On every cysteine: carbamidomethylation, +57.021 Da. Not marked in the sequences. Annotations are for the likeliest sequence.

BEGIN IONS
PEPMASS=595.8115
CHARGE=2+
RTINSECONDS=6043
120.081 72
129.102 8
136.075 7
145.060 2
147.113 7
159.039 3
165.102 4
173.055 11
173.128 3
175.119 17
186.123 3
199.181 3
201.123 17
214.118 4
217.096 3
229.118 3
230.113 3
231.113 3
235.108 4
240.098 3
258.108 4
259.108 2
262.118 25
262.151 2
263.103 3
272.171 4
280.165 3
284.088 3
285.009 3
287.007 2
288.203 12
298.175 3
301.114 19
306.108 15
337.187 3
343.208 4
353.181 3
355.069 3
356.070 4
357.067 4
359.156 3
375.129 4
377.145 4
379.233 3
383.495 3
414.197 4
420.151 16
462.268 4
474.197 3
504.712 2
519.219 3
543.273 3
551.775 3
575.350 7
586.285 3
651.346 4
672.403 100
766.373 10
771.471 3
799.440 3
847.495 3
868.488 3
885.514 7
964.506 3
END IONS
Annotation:
120.081 → imm F
159.039 → b1
173.128 → int(LS-CO)
175.119 → y1
186.123 → int(NV-CO)
201.123 → int(LS)
214.118 → int(NV)
262.118 → int(FN)
262.151 → y2
280.165 → int(PLS-H2O)
298.175 → int(PLS)
306.108 → b2
420.151 → b3
462.268 → y4
519.219 → b4
575.350 → y5
672.403 → y6
771.471 → y7
868.488 → y8-NH3
885.514 → y8
Candidate: [Carbamyl]-DFNVPLSISR - strong, 85%
PTMs: carbamylation on the N-terminus
Formula: C52H83N15O17
Monoisotopic mass: 1189.6091 Da
Error: -0.6 ppm
Explained intensity: 62%
Protein: PDZ and LIM domain protein 7 (PDLIM7, Q9NR12)
Residues: 23-32
Protein's organism: Homo sapiens
Neutral mass: 1189.608 Da
Residues whose order the peaks leave open: S7-I8

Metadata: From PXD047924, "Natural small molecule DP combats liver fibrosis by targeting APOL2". Organism(s): Homo sapiens. The study sought the direct protein target of the anti-fibrotic natural diterpenoid DP in the human hepatic stellate cell line LX-2. A photoaffinity probe (DP-PT) was used for labeling in live cells (in situ) or in cell lysates (in vitro), with probe versus no-probe control and probe versus probe plus excess DP competition. Proteolysis was carried out with trypsin. Spectra from Q Exactive, fragmentation method HCD.